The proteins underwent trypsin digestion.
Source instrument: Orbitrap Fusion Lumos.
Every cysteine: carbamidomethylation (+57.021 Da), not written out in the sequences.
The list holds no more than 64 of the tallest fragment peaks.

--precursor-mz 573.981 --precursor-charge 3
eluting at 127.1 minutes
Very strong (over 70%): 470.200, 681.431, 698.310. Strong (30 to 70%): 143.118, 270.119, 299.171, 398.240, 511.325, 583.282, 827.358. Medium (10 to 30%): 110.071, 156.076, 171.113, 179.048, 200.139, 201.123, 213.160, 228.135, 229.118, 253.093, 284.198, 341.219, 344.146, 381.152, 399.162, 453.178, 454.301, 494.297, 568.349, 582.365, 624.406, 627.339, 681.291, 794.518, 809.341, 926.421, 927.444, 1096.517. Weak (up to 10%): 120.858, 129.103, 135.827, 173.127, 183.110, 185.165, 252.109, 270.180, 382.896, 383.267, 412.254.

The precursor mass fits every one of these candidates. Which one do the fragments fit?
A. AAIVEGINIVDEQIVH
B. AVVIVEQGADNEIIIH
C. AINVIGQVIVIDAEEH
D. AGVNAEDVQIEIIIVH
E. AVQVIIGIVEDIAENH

Choice E (AVQVIIGIVEDIAENH). Looking at matched b and y ions, we get 1 for A, 4 for B, 5 for C, 2 for D and 16 for E.

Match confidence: 99%
Fragment assignments:
mz,ion
470.200,y4+
681.431,b7+
698.310,y6+
827.358,y7+
511.325,b5+
398.240,b4+
299.171,b3+
270.119,y2+
583.282,y5+
143.118,a2+
156.076,y1+
794.518,b8+
399.162,y3+
201.123,internal VE-CO
809.341,y7-H2O+
228.135,internal VQ
341.219,internal QVI
171.113,b2+
1096.517,y10+
624.406,b6+
926.421,y8+
344.146,internal VED
454.301,internal QVII
681.291,y6-NH3+
381.152,y3-H2O+
284.198,internal IIG
229.118,internal VE
453.178,y4-NH3+
110.071,immonium H
200.139,internal VQ-CO
494.297,b5-NH3+
253.093,y2-NH3+
213.160,internal VI
252.109,y2-H2O+
383.267,internal VIIG
185.165,internal VI-CO
270.180,internal GIV